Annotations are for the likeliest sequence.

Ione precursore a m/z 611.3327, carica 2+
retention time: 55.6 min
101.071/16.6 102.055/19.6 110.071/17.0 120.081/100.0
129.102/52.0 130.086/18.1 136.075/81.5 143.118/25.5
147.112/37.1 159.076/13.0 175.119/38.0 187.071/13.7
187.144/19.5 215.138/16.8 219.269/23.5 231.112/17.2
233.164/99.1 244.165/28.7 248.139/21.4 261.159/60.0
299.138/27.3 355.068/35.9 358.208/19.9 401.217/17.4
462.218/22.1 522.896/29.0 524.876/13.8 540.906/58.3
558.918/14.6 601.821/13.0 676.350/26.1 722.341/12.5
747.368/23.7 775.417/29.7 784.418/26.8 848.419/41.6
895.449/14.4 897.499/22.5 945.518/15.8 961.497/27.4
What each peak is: 102.055 = immonium E; 120.081 = immonium F; 129.102 = y(1)-H2O; 130.086 = y(1)-NH3; 147.112 = y(1); 233.164 = a(2); 244.165 = y(2); 261.159 = b(2); 358.208 = y(3); 747.368 = y(6); 784.418 = y(7)-CH4SO; 848.419 = y(7); 897.499 = y(8)-CH4SO; 961.497 = y(8)
Proposed peptide: LFLTM(ox)EINPK - 99%
Calculated monoisotopic mass: 1220.6475 Da
Precursor error: +2.7 ppm
Explained intensity: 48%
Bonds covered: 6 of 9
Organism: Homo sapiens
Residues the ladder does not order: L1-F2, M5-I7

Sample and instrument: Sample source (organism): Homo sapiens. Conditions of this sample: material: lung tissue, laser capture microdissected; clinical group: non-fibrotic control. Protease used: trypsin. MS2 spectra: HCD, acquired on Q Exactive HF.